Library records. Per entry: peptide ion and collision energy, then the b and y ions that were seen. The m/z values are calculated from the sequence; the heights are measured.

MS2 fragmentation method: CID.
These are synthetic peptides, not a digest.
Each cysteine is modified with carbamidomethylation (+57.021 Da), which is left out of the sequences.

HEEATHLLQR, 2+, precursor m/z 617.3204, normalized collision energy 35
- 175.119 | 48 [y1]
- 267.109 | 294 [b2]
- 284.622 | 4 [b5 2+]
- 303.178 | 65 [y2]
- 333.706 | 25 [y5 2+]
- 353.151 | 250 [b6 2+]
- 384.230 | 16 [y6 2+]
- 396.151 | 99 [b3]
- 416.262 | 187 [y3]
- 467.188 | 131 [b4]
- 484.270 | 55 [y8 2+]
- 529.346 | 183 [y4]
- 530.265 | 144 [b9 2+]
- 548.791 | 337 [y9 2+]
- 568.236 | 171 [b5]
- 666.405 | 219 [y5]
- 705.295 | 85 [b6]
- 767.452 | 244 [y6]
- 818.379 | 119 [b7]
- 838.489 | 341 [y7]
- 931.463 | 86 [b8]
- 967.532 | 999 [y8]
- 1059.522 | 193 [b9]
- 1096.575 | 306 [y9]

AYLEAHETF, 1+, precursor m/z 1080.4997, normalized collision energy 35
- 348.192 | 4 [b3]
- 396.177 | 3 [y3]
- 477.234 | 15 [b4]
- 533.235 | 151 [y4]
- 548.271 | 28 [b5]
- 604.273 | 83 [y5]
- 685.330 | 348 [b6]
- 733.315 | 64 [y6]
- 814.373 | 999 [b7]
- 846.399 | 70 [y7]
- 915.421 | 572 [b8]
- 1009.463 | 7 [y8]

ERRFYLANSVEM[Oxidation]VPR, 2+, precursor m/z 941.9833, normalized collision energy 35
- 272.172 | 18 [y2]
- 286.151 | 25 [b2]
- 371.240 | 26 [y3]
- 417.213 | 6 [y7 2+]
- 442.252 | 50 [b3]
- 474.234 | 2 [y8 2+]
- 518.276 | 135 [y4]
- 566.295 | 12 [y10 2+]
- 569.294 | 22 [b9 2+]
- 589.320 | 9 [b4]
- 647.318 | 21 [y5]
- 647.827 | 21 [y11 2+]
- 683.349 | 52 [b11 2+]
- 721.361 | 5 [y12 2+]
- 746.387 | 15 [y6]
- 752.384 | 15 [b5]
- 756.867 | 38 [b12 2+]
- 799.411 | 374 [y13 2+]
- 806.401 | 31 [b13 2+]
- 833.419 | 162 [y7]
- 854.927 | 420 [b14 2+]
- 865.468 | 57 [b6]
- 877.462 | 999 [y14 2+]
- 936.505 | 4 [b7]
- 1018.499 | 26 [y9]
- 1050.548 | 167 [b8]
- 1131.583 | 11 [y10]
- 1137.580 | 5 [b9]
- 1236.648 | 35 [b10]
- 1294.646 | 22 [y11]
- 1365.691 | 212 [b11]
- 1441.714 | 86 [y12]
- 1512.726 | 8 [b12]
- 1597.816 | 35 [y13]
- 1611.795 | 24 [b13]
- 1708.848 | 5 [b14]

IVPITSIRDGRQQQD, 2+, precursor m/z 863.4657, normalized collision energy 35
- 262.103 | 4 [y2]
- 310.213 | 9 [b3]
- 390.162 | 9 [y3]
- 423.297 | 6 [b4]
- 501.739 | 11 [y8 2+]
- 518.221 | 8 [y4]
- 524.344 | 7 [b5]
- 558.281 | 11 [y9 2+]
- 601.797 | 41 [y10 2+]
- 604.859 | 24 [b11 2+]
- 611.376 | 14 [b6]
- 652.321 | 36 [y11 2+]
- 668.888 | 105 [b12 2+]
- 674.322 | 34 [y5]
- 724.460 | 17 [b7]
- 731.343 | 949 [y6]
- 732.918 | 96 [b13 2+]
- 757.390 | 688 [y13 2+]
- 796.947 | 311 [b14 2+]
- 806.924 | 154 [y14 2+]
- 846.370 | 307 [y7]
- 880.561 | 109 [b8]
- 995.588 | 999 [b9]
- 1002.471 | 4 [y8]
- 1052.610 | 19 [b10]
- 1115.555 | 3 [y9]
- 1202.587 | 4 [y10]
- 1208.711 | 22 [b11]
- 1303.635 | 7 [y11]
- 1336.770 | 7 [b12]
- 1416.719 | 5 [y12]
- 1513.772 | 12 [y13]
- 1592.887 | 3 [b14]

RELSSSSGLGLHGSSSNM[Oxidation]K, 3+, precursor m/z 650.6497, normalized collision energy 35
- 200.121 | 7 [b3 2+]
- 204.599 | 1 [y3 2+]
- 248.115 | 4 [y4 2+]
- 286.151 | 13 [b2]
- 287.153 | 12 [b5 2+]
- 294.148 | 31 [y2]
- 335.147 | 7 [y6 2+]
- 374.185 | 22 [b7 2+]
- 399.235 | 40 [b3]
- 408.191 | 35 [y3]
- 432.187 | 331 [y8 2+]
- 459.238 | 13 [b9 2+]
- 486.267 | 65 [b4]
- 488.729 | 59 [y9 2+]
- 495.223 | 49 [y4]
- 517.240 | 126 [y10 2+]
- 544.291 | 64 [b11 2+]
- 573.299 | 97 [b5]
- 573.782 | 101 [y11 2+]
- 582.255 | 121 [y5]
- 602.293 | 129 [y12 2+]
- 612.820 | 554 [b12 2+]
- 641.331 | 999 [b13 2+]
- 645.809 | 30 [y13 2+]
- 660.331 | 39 [b6]
- 669.287 | 83 [y6]
- 684.847 | 133 [b14 2+]
- 689.325 | 24 [y14 2+]
- 726.309 | 448 [y7]
- 728.363 | 66 [b15 2+]
- 732.841 | 18 [y15 2+]
- 747.363 | 73 [b7]
- 771.879 | 21 [b16 2+]
- 776.357 | 23 [y16 2+]
- 804.385 | 128 [b8]
- 828.900 | 315 [b17 2+]
- 832.899 | 16 [y17 2+]
- 863.368 | 209 [y8]
- 897.420 | 38 [y18 2+]
- 902.418 | 185 [b18 2+]
- 917.469 | 117 [b9]
- 974.490 | 183 [b10]
- 976.452 | 56 [y9]
- 1033.473 | 46 [y10]
- 1087.574 | 361 [b11]
- 1146.557 | 1 [y11]
- 1203.579 | 2 [y12]
- 1224.633 | 23 [b12]
- 1281.655 | 3 [b13]
- 1542.751 | 1 [b16]
- 1551.707 | 1 [y16]

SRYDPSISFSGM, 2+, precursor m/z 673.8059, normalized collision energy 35
- 207.080 | 54 [y2]
- 244.140 | 16 [b2]
- 294.112 | 191 [y3]
- 407.204 | 17 [b3]
- 410.203 | 11 [b7 2+]
- 441.180 | 107 [y4]
- 453.719 | 18 [b8 2+]
- 522.231 | 294 [b4]
- 527.254 | 62 [b9 2+]
- 528.212 | 617 [y5]
- 570.770 | 182 [b10 2+]
- 599.280 | 134 [b11 2+]
- 619.283 | 37 [b5]
- 630.290 | 41 [y11 2+]
- 641.296 | 234 [y6]
- 706.315 | 72 [b6]
- 728.328 | 10 [y7]
- 819.400 | 999 [b7]
- 825.381 | 265 [y8]
- 906.432 | 187 [b8]
- 940.408 | 16 [y9]
- 1053.500 | 282 [b9]
- 1103.471 | 21 [y10]
- 1140.532 | 126 [b10]
- 1197.553 | 67 [b11]

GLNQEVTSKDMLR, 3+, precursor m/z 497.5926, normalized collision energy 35
- 171.113 | 44 [b2]
- 175.119 | 11 [y1]
- 210.125 | 4 [y3 2+]
- 285.156 | 17 [b3]
- 288.203 | 11 [y2]
- 331.686 | 13 [y5 2+]
- 375.202 | 24 [y6 2+]
- 413.214 | 32 [b4]
- 419.243 | 33 [y3]
- 425.726 | 74 [y7 2+]
- 475.260 | 93 [y8 2+]
- 479.254 | 177 [b9 2+]
- 534.270 | 32 [y4]
- 536.767 | 28 [b10 2+]
- 539.782 | 86 [y9 2+]
- 542.257 | 11 [b5]
- 602.287 | 56 [b11 2+]
- 603.811 | 136 [y10 2+]
- 641.325 | 18 [b6]
- 658.829 | 28 [b12 2+]
- 660.832 | 999 [y11 2+]
- 717.375 | 17 [y12 2+]
- 742.373 | 6 [b7]
- 749.397 | 8 [y6]
- 829.405 | 6 [b8]
- 850.445 | 3 [y7]
- 949.514 | 1 [y8]
- 957.500 | 2 [b9]
- 1078.556 | 1 [y9]

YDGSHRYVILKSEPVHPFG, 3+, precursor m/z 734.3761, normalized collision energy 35
- 223.108 | 11 [y2]
- 229.113 | 3 [y4 2+]
- 279.098 | 8 [b2]
- 320.160 | 140 [y3]
- 327.174 | 13 [y6 2+]
- 336.119 | 8 [b3]
- 423.151 | 4 [b4]
- 435.211 | 11 [y8 2+]
- 440.191 | 25 [b7 2+]
- 457.219 | 13 [y4]
- 489.725 | 50 [b8 2+]
- 499.259 | 32 [y9 2+]
- 546.267 | 95 [b9 2+]
- 555.801 | 53 [y10 2+]
- 556.288 | 24 [y5]
- 560.210 | 38 [b5]
- 602.809 | 121 [b10 2+]
- 612.343 | 135 [y11 2+]
- 653.341 | 106 [y6]
- 666.857 | 171 [b11 2+]
- 710.373 | 83 [b12 2+]
- 716.311 | 276 [b6]
- 743.409 | 6 [y13 2+]
- 774.894 | 66 [b13 2+]
- 782.383 | 77 [y7]
- 821.459 | 20 [y14 2+]
- 823.420 | 18 [b14 2+]
- 869.415 | 202 [y8]
- 872.954 | 62 [b15 2+]
- 879.374 | 32 [b7]
- 933.505 | 72 [y16 2+]
- 941.484 | 999 [b16 2+]
- 962.015 | 20 [y17 2+]
- 978.443 | 48 [b8]
- 997.510 | 81 [y9]
- 1019.529 | 7 [y18 2+]
- 1063.545 | 13 [b18 2+]
- 1091.527 | 67 [b9]
- 1110.594 | 46 [y10]
- 1204.611 | 88 [b10]
- 1223.678 | 17 [y11]
- 1322.747 | 6 [y12]
- 1332.706 | 3 [b11]
- 1419.738 | 1 [b12]